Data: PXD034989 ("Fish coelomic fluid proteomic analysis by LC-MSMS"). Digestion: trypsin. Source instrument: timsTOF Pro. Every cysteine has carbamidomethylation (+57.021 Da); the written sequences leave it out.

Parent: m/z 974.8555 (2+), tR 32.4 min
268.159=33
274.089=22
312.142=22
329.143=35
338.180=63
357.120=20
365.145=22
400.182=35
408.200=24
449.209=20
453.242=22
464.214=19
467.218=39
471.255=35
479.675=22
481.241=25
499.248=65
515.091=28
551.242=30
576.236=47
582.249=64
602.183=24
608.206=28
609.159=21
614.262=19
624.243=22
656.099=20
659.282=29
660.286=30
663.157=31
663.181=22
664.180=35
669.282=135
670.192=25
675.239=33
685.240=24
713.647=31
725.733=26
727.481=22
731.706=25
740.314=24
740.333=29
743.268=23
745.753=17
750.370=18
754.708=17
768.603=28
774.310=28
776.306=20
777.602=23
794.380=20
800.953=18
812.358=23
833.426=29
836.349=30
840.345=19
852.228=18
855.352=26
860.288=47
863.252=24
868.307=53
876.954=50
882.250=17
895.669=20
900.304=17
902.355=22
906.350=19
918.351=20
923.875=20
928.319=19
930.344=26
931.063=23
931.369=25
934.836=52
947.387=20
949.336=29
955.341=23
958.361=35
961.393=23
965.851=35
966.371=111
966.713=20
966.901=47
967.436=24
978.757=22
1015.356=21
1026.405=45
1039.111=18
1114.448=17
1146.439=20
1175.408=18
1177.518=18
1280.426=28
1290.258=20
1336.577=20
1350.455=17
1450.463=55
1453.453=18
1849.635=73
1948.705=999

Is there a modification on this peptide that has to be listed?
No modifications to list.

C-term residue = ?
Arginine, symbol R.

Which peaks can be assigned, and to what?
338.18 → y2 +YR
467.22 → y3 +E
582.25 → y4 +D
669.28 → y5 +S
740.31 → y6 +A
855.35 → y7 +D
1175.41 → y9 +CC
1450.46 → y11 +CD
725.73 → y11²⁺
868.31 → y14²⁺ +DGI
1849.64 → y15 +N
329.14 → b3 +VND
499.25 → b5 +GI
659.28 → b6 +C
774.31 → b7 +D
1280.43 → b11
449.21 → y3-H2O
481.24 → b5-H2O
1350.46 → b12-NH3
471.26 → a5
965.85 → precursor-H2O²⁺
1948.71 → precursor
400.18 → int NDGI

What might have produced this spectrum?
VNDGICDCCDASDEYR (near certain, 99%)

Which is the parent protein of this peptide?
Glucosidase 2 subunit beta (LOC110500776, A0A8K9URX7, Oncorhynchus mykiss), residues 100 to 115 (other genes whose proteins hold it: 3).